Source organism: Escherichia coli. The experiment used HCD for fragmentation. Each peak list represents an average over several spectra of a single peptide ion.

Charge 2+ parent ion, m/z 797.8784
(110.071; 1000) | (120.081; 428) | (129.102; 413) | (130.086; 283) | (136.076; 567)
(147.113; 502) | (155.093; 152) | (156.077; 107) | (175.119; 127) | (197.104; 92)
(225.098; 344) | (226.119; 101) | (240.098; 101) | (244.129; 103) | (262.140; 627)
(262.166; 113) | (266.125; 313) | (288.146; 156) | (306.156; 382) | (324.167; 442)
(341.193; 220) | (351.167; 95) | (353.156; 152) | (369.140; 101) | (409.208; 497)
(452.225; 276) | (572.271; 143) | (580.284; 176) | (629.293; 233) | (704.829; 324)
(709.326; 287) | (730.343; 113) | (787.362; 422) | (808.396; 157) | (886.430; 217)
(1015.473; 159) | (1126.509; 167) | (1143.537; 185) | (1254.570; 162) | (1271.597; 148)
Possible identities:
1) VSHQQEVGTGYFDK	near certain, 99%
Modifications: none
Calculated monoisotopic mass: 1593.7423 Da
Explained intensity: 88%
Bond coverage: 12 of 13
Interpreted peaks: 110.071: imm. H; 120.081: imm. F; 129.102: y1-H2O+; 130.086: y1-NH3+; 136.076: imm. Y; 147.113: y1+; 197.104: int(SH-CO); 225.098: int(SH); 244.129: y2-H2O+; 262.140: y2+; 266.125: int(HQ); 306.156: b3-H2O+; 324.167: b3+; 353.156: int(SHQ); 409.208: y3+; 452.225: b4+; 572.271: y4+; 580.284: b5+; 629.293: y5+; 704.829: y12++; 709.326: b6+; 730.343: y6+; 787.362: y7+; 808.396: b7+; 886.430: y8+; 1015.473: y9+; 1126.509: y10-NH3+; 1143.537: y10+; 1254.570: y11-NH3+; 1271.597: y11+